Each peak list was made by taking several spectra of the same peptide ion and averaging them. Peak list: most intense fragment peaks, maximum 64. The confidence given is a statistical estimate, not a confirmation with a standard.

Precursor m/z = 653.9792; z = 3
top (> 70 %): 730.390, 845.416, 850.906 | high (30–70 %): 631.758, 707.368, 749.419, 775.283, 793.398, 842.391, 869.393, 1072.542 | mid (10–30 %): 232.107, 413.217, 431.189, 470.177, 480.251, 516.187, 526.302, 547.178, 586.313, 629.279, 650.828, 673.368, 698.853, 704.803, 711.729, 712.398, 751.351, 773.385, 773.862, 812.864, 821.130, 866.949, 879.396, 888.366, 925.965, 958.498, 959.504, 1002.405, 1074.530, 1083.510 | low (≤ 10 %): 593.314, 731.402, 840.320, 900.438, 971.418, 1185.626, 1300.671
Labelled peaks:
y7 845.416
y15^2 850.906
y6 730.390
b7 775.283
y12^2 707.368
y9 1072.542
y15-17^2 842.391
y14^2 793.398
a2 232.107
b9 1002.405
y11^2 650.828
y8+i 959.504
y8 958.498
b8 888.366
y4 526.302
y5 673.368
b5 547.178
y3 413.217
y12-17^2 698.853
y10^2 593.314
y6+i 731.402
y10 1185.626
y16^2 900.438
Sequence: C[Carbamidomethyl]VN[Deamidated]GDLDINLDGFITHR
Certainty: 99%
Calculated monoisotopic mass: 1958.9156 Da; Intensity explained: 63%; Order not fixed by the main ion series: G4-D5, T15-R17

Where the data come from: The biological material was derived from Zea mays. The method of fragmentation was CID.